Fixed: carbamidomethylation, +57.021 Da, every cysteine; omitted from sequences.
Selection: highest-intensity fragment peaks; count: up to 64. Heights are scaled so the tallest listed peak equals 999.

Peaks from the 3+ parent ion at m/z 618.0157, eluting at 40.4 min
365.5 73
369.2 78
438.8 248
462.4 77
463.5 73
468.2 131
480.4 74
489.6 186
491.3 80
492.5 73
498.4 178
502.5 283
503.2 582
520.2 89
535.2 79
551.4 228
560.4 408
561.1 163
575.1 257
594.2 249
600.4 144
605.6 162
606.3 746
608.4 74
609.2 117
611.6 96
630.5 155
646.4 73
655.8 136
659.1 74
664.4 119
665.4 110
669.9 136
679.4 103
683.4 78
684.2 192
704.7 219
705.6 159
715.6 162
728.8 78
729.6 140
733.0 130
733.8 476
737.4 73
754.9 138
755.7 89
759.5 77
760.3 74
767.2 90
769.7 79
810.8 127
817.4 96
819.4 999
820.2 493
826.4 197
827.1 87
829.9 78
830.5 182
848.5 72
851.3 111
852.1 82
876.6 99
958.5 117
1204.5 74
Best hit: EAGEVK[+4.0251]DDGAFVK[+4.0251]FLSK[+4.0251] [99%]
Modified residues: a SILAC label on K6, a SILAC label on K13 and a SILAC label on K17; Formula: C83H118[2H]12N20O27; Mass error: +4.6 ppm; Intensity explained: 32%; Bonds covered: 9 of 16; Protein's organism: Saccharomyces cerevisiae; Precursor neutral mass: 1851.025 Da; Order not fixed by the main ion series: E1-A2, G3-E4, K6-D7, G9-A10, F14-K17
Fragment assignments:
503.2 → y9²⁺
733.8 → y13²⁺
560.4 → y10²⁺
551.4 → y10-H2O²⁺ or y15³⁺
826.4 → y15²⁺
684.2 → y12²⁺
830.5 → b8-H2O
498.4 → y4
630.5 → y5
600.4 → b6-H2O
729.6 → y6
468.2 → b5-H2O
958.5 → b10-H2O
876.6 → y7
369.2 → b4-H2O
365.5 → y6²⁺
848.5 → b8

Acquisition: Species: Saccharomyces cerevisiae. Sample details: material: whole cells; medium: SD medium pH 4.0 with arginine and lysine; time: 1 h; extract: SDS-PAGE gel slice, trypsin digest; silac mix: light untreated control and heavy 1 mM NaNO2. Cleavage enzyme: trypsin. Fragmentation by CID; spectra measured on LTQ Orbitrap. Fragment tolerance: 0.5 m/z.